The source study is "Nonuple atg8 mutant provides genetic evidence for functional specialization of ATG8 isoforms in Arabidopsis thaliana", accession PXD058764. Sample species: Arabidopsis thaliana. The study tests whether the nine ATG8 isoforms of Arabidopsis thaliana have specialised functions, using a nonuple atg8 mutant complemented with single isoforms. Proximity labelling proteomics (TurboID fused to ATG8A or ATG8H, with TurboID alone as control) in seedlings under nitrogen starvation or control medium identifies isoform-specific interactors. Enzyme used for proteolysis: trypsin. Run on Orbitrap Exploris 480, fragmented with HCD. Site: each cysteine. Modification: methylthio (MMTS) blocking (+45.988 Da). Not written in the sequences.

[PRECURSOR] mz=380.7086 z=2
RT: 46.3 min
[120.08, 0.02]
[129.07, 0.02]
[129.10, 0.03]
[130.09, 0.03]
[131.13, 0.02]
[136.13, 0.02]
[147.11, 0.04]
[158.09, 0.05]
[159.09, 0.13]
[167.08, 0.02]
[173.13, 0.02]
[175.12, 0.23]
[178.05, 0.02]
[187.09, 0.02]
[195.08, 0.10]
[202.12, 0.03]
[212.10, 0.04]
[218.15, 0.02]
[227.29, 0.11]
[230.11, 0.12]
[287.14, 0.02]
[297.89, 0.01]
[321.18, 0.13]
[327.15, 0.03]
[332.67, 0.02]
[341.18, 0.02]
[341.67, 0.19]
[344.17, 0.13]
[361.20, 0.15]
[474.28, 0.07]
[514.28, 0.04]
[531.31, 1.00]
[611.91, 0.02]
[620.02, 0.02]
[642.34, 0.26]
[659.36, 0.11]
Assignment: ATGGLWR
Confidence: 0.90
Monoisotopic mass: 759.4028 Da; Mass error: -0.2 ppm; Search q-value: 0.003; Specificity: one end was not made by the enzyme
Identified fragments: 158.09 (y1-NH3); 159.09 (imm(W)); 175.12 (y1); 202.12 (a3); 212.10 (b3-H2O); 230.11 (b3); 287.14 (b4); 344.17 (y2-NH3); 361.20 (y2); 474.28 (y3); 514.28 (y4-NH3); 531.31 (y4)